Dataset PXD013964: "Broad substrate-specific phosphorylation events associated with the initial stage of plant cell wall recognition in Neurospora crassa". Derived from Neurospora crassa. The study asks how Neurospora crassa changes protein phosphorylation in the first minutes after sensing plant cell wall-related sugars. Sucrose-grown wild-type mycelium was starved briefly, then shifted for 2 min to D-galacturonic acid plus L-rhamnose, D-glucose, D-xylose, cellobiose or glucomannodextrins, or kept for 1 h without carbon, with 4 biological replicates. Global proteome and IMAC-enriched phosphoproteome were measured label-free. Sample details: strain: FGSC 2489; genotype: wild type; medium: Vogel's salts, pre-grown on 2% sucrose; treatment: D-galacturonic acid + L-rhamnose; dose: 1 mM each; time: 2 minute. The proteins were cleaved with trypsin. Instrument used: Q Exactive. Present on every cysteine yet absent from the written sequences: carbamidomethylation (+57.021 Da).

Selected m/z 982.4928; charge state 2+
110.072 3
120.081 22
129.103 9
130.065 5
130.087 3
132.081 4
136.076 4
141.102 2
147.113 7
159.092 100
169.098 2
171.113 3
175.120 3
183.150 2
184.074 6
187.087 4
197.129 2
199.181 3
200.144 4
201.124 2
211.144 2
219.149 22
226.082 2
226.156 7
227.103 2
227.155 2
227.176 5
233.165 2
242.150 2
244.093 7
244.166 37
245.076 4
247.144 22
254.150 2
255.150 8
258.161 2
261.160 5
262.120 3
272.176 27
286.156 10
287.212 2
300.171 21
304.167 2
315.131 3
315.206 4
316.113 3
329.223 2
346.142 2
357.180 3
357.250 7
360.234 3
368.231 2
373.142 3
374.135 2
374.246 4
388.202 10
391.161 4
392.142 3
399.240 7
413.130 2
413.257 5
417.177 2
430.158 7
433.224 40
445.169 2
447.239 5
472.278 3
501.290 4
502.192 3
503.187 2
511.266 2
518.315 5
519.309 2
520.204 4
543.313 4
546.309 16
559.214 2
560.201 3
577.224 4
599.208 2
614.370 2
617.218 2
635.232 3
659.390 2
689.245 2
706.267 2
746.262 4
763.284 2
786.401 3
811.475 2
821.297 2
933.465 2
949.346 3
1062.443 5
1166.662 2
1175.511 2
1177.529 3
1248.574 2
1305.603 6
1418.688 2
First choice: FVWLLGADEFNEADIPK - 0.99
Modified residues: none; Calculated monoisotopic mass: 1962.9727 Da; Matched intensity: 73%; Cleavages seen: 13 of 16; Protein match: NADH-ubiquinone oxidoreductase 78 kDa subunit, mitochondrial (nuo78, P24918); Position in protein: 550-566; Order not fixed by the main ion series: F1-V2, D8-E9, N11-E12
Fragment assignments: 147.113 [y1], 244.166 [y2], 357.250 [y3], 472.278 [y4], 543.313 [y5], 786.401 [y7], 933.465 [y8], 1177.529 [y10], 1248.574 [y11], 1305.603 [y12], 1418.688 [y13], 247.144 [b2], 433.224 [b3], 546.309 [b4], 659.390 [b5], 129.103 [y1-H2O], 130.087 [y1-NH3], 226.156 [y2-H2O], 219.149 [a2], 518.315 [a4], 171.113 [internal-LG], 183.150 [internal-IP-CO], 199.181 [internal-LL-CO], 211.144 [internal-IP], 226.082 [internal-NE-H2O], 227.176 [internal-LL], 242.150 [internal-LGA], 244.093 [internal-NE], 245.076 [internal-DE], 258.161 [internal-VW-CO], 262.120 [internal-FN], 272.176 [internal-WL-CO], 286.156 [internal-VW], 300.171 [internal-WL], 315.131 [internal-NEA], 316.113 [internal-ADE], 357.180 [internal-LGAD], 391.161 [internal-EFN], 399.240 [internal-VWL], 413.257 [internal-WLL], 430.158 [internal-NEAD], 520.204 [internal-EFNE], 120.081 [immonium F], 159.092 [immonium W]